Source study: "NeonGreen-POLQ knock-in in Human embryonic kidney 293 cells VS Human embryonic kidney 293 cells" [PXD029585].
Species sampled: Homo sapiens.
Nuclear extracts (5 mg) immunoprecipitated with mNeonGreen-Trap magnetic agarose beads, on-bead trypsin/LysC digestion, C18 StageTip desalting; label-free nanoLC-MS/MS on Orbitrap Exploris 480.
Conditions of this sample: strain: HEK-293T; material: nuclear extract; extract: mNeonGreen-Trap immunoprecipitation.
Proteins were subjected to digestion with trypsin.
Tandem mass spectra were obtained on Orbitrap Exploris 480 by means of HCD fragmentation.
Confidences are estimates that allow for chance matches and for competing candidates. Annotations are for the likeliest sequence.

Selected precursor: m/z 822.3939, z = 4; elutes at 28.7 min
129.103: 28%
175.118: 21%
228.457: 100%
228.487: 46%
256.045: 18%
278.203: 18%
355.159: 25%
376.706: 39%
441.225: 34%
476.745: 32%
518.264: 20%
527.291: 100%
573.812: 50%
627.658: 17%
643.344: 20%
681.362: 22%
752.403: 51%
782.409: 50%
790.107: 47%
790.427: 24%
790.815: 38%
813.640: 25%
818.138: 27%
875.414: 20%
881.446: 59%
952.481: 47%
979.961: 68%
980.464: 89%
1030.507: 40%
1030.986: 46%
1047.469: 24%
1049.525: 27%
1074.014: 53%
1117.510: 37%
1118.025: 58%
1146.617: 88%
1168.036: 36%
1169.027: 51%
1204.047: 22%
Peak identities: 175.118 y1; 355.159 int. AEPG; 376.706 b8²⁺; 441.225 b9²⁺; 476.745 b10²⁺; 518.264 b11-H2O²⁺; 527.291 b5; 573.812 y10²⁺; 681.362 b7; 752.403 b8; 782.409 y6; 818.138 prec-NH3⁴⁺; 881.446 b9; 952.481 b10; 979.961 y18²⁺; 980.464 y18²⁺ iso1; 1074.014 y20²⁺; 1117.510 y21²⁺; 1146.617 y10; 1168.036 b24²⁺
Assignment: ARVAEPGAEATSSTGEESGSEHPPAVPMHNKR
Certainty: 90%
Molecular formula: C135H216N44O50S; Calculated monoisotopic mass: 3285.5433 Da; Intensity explained: 59%; Bonds covered: 12 of 31; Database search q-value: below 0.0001; Source protein: Ribosomal RNA processing protein 1 homolog B (RRP1B, Q14684); Order not fixed by the main ion series: A1-E5, P6-G7, S13-T14, G15-H22, A25-V26, P27-K31